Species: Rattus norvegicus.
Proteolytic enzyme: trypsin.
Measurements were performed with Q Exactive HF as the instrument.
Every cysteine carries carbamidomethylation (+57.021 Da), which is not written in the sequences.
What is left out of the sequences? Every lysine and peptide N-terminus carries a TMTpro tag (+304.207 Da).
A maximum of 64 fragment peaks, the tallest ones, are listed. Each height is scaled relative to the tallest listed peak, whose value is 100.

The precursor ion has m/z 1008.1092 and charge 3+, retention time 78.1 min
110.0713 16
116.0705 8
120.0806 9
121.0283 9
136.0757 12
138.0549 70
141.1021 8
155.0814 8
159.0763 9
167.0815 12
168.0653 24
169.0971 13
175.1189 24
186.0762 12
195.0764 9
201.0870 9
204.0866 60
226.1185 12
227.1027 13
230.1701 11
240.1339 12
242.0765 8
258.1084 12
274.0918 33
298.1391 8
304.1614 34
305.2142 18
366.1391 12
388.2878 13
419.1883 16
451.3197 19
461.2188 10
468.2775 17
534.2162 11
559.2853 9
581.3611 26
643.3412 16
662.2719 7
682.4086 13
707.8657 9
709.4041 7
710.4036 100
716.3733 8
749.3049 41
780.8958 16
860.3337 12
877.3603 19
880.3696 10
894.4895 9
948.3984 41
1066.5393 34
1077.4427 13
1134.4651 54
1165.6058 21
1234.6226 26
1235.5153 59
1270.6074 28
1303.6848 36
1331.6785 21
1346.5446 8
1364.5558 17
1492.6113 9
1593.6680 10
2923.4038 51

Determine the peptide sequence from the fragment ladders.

The uncharged mass of the precursor at m/z 1008.1092 (3+) is 3021.306 Da.

Reading the y ions from the C-terminus, with water plus a proton (19.018) as the start:
y1 175.1189: +156.1011 = R
y2 304.1614: +129.0425 = E
y3 419.1883: +115.0269 = D
y4 534.2162: +115.0279 = D
y5 662.2719: +128.0557 = Q
y6 749.3049: +87.0330 = S
y7 877.3603: +128.0554 = Q
y8 948.3984: +71.0381 = A
y9 1077.4427: +129.0443 = E
y10 1134.4651: +57.0224 = G
y11 1235.5153: +101.0502 = T
y12 1364.5558: +129.0405 = E
y13 1492.6113: +128.0555 = Q
y14 1593.6680: +101.0567 = T
Whole peptide (MH+) minus the last y ion: 1428.65 = a gap that this step does not resolve

From the N-terminus, the b series, with one proton (1.007) as its origin:
b1 468.2775: +467.2702 = Y with the terminal +304.21
b2 581.3611: +113.0836 = L/I
b3 710.4036: +129.0425 = E
b5 894.4895: +184.0859 = a gap that may be P + S (this step gives no order)
b7 1066.5393: +172.0498 = a gap that may be D + G (this step gives no order)
b8 1165.6058: +99.0665 = V

b 1165.6058 plus y 1593.6680 differs from the neutral mass plus two protons by 264.05 = a gap that this step does not resolve

Sequence with mass gaps: YLE(184.0859 Da)(172.0498 Da)V(264.05 Da)TQETGEAQSQDDER. L is written for L/I.

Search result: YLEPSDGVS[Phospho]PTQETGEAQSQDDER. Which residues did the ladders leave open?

PS weighs 184.085, for the gap of 184.0859.
DG weighs 172.048, for the gap of 172.0498.
S[Phospho]P weighs 264.051, for the gap of 264.05.
Whole peptide: calculated 3021.305 Da, measured 3021.306.

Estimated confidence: almost certain
Ions assigned:
136.08 immonium Y
159.08 TG internal
175.12 y1
201.09 EA internal
227.10 EP internal
258.11 QE internal
304.16 y2
305.21 cleaved tag
419.19 y3
468.28 b1
534.22 y4
581.36 b2
662.27 y5
682.41 a3
710.40 b3
749.30 y6
860.33 y7-NH3
877.36 y7
880.37 y16-H3PO4^2+
894.49 b5
948.40 y8
1066.54 b7
1077.44 y9
1134.47 y10
1165.61 b8
1234.62 b9-H3PO4
1235.52 y11
1331.68 b10-H3PO4
1346.54 y12-H2O
1364.56 y12
1492.61 y13
1593.67 y14